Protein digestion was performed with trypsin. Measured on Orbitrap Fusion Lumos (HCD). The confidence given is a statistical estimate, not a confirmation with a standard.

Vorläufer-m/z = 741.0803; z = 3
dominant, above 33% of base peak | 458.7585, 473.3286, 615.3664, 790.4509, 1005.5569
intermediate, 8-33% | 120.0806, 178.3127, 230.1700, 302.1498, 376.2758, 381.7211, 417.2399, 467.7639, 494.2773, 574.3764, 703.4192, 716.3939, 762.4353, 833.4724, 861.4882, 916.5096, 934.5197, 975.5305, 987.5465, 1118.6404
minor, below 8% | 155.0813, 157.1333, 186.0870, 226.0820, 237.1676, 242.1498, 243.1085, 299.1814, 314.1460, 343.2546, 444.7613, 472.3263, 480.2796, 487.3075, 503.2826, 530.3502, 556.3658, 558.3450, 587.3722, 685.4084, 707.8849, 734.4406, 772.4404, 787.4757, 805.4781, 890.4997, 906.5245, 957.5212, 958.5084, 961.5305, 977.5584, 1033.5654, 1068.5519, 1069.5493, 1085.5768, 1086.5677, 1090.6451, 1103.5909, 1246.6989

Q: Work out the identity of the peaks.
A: y1 +K[TMT6plex] at 376.2758 | y2 +P at 473.3286 | y2 2+ at 237.1676 | y3 +T at 574.3764 | y4 +E at 703.4192 | y5 +S at 790.4509 | y6 +A at 861.4882 | y7 +N at 975.5305 | y8 +Q at 1103.5909 | b1 +[TMT6plex]-L at 343.2546 | b3 +GS at 487.3075 | b4 +Q at 615.3664 | b5 +F at 762.4353 | b6 +A at 833.4724 | b7 +T at 934.5197 | b8 +A at 1005.5569 | b9 +I at 1118.6404 | b10 +Q at 1246.6989 | y3-H2O at 556.3658 | y4-H2O at 685.4084 | y5-H2O at 772.4404 | y7-H2O at 957.5212 | y7-NH3 at 958.5084 | y8-H2O at 1085.5768 | y8-NH3 at 1086.5677 | b7-H2O at 916.5096 | b8-H2O at 987.5465 | a4 at 587.3722 | a5 at 734.4406 | a6 at 805.4781 | a7 at 906.5245 | a8 at 977.5584 | a9 at 1090.6451 | internal-NA at 186.0870 | internal-IQ at 242.1498 | internal-QN at 243.1085 | internal-QNA at 314.1460 | immonium F at 120.0806 | intact tag at 230.1700

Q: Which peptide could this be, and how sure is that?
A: [TMT6plex]-LGSQFATAIQNASETPK[TMT6plex]
Certainty: confident

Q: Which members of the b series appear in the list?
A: b1, b3, b4, b5, b6, b7, b8, b9 and b10.